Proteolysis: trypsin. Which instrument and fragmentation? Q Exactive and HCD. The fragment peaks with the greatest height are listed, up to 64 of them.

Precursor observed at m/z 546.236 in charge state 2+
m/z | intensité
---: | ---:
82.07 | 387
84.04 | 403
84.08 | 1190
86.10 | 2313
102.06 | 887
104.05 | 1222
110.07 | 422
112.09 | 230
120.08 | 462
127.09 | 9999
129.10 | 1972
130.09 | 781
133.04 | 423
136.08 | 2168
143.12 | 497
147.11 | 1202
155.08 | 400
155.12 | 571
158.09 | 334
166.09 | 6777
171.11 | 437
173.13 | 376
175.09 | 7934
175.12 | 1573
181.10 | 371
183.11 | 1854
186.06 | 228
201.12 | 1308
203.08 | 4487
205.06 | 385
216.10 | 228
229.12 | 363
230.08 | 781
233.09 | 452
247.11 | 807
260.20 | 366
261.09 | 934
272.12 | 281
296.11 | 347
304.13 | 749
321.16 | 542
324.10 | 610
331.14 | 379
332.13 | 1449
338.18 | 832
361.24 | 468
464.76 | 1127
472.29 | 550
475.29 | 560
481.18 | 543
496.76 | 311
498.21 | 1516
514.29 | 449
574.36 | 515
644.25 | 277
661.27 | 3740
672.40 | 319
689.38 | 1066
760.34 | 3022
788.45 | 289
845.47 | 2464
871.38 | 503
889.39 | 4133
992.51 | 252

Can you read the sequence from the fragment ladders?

The precursor is at m/z 546.236, its charge is 2+, and its neutral mass is 1090.457 Da.

Here is the y series, read from the C-terminus and starting from water plus a proton (19.018):
y1 175.12: +156.10 = R
y2 338.18: +163.06 = Y
y3 498.21: +160.03 = C(+57.02)
y4 661.27: +163.06 = Y
y5 760.34: +99.07 = V
y6 889.39: +129.05 = E
Delta (MH+ - last y): 202.07 = a mass that would fit A + M, or D + S

b ions in order from the N-terminus, measured from a proton (1.007):
b2 203.08: +202.07 = a mass that would fit A + M, or D + S
b3 332.13: +129.05 = E

Result: [gap 202.07]EVYC[Carbamidomethyl]YR, incomplete where a mass is shown.

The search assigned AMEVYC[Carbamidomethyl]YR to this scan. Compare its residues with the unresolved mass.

AM accounts for the 202.07 gap (calc. 202.078).
The peptide's calculated mass is 1090.458 Da.

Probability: 0.99
Interpreted peaks: immonium E-H2O (84.04); immonium E (102.06); immonium M (104.05); immonium R-NH3 (112.09); immonium C(cam) (133.04); immonium Y (136.08); y1-NH3 (158.09); a2 (175.09); y1 (175.12); EV-CO internal (201.12); b2 (203.08); EV internal (229.12); ME-CO internal (233.09); ME internal (261.09); YC[Carbamidomethyl]-CO internal (296.11); a3 (304.13); y2-NH3 (321.16); YC[Carbamidomethyl] internal (324.10); y4++ (331.14); b3 (332.13); y2 (338.18); y3-NH3 (481.18); y3 (498.21); y4-NH3 (644.25); y4 (661.27); y5 (760.34); y6-H2O (871.38); y6 (889.39)
Looks chimeric with: VM[Oxidation]GVDVNTLK (2+), giving y1 (147.11); b2 (247.11); y2 (260.20); y3 (361.24); y4 (475.29); y5 (574.36); y6 (689.38); y7 (788.45); y8 (845.47); y9 (992.51)